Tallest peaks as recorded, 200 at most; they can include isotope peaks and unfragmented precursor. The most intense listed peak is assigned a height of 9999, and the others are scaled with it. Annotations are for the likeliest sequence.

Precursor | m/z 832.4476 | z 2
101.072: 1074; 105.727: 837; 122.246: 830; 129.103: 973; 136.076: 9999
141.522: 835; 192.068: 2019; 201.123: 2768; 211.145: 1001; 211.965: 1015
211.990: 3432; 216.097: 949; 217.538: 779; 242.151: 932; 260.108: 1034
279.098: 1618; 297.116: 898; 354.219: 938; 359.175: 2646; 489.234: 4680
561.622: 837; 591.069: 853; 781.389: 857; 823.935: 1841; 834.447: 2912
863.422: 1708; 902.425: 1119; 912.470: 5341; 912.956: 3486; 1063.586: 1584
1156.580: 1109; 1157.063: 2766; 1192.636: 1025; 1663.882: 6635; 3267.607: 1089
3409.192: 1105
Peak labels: 834.447: y7; 1063.586: y9; 1192.636: y10; 260.108: b2; 359.175: b3; 101.072: a1; 823.935: prec-NH3 2+; 1663.882: prec
Ranking:
1. QMVLETKPNFLSTR (prob. 90%)
Monoisotopic mass: 1662.8763 Da
Mass error: +2.6 ppm
Intensity explained: 26%
Cleavages seen: 5 of 13
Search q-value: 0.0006
Measured neutral mass: 1662.881 Da

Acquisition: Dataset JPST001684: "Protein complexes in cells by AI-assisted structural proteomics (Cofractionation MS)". Origin (species): Bacillus subtilis subsp. subtilis str. 168. Conditions of this sample: strain: 168. Proteins were digested with trypsin. Instrument of acquisition: Q Exactive.